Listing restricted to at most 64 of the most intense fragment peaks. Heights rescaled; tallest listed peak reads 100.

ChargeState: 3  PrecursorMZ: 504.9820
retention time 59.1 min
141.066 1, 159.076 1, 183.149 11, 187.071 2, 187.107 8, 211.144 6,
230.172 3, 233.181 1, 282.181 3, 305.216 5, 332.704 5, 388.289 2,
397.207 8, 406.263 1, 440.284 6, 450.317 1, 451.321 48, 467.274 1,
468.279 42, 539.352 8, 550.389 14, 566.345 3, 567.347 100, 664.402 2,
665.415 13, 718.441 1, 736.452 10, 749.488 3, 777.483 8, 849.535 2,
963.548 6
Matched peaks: y1 (451.321), y2 (550.389), y3 (665.415), y4 (736.452), y5 (849.535), b1 (468.279), b2 (567.347), b3 (664.402), b4 (777.483), b6 (963.548), y4-H2O (718.441), a1 (440.284), a2 (539.352), a4 (749.488), int AD-CO (159.076), int PL-CO (183.149), int AD (187.071), int PL (211.144), int PLA (282.181), int PLAD (397.207), cleaved tag (305.216)
Likeliest peptide: [TMTpro]-YVPLADVK[TMTpro] - 99%
Modified residues: a TMTpro tag on the N-terminus and a TMTpro tag on K8
Calculated mass: 1511.9209 Da
Backbone bonds with an ion: 7 of 7
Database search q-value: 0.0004
Organism: Homo sapiens
Order not shown by the fragments: none

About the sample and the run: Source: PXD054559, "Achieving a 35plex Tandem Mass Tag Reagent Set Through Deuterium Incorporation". The sample was taken from Homo sapiens. Sample conditions: material: cells. Cleavage enzyme: trypsin. Ion dissociation was performed by HCD.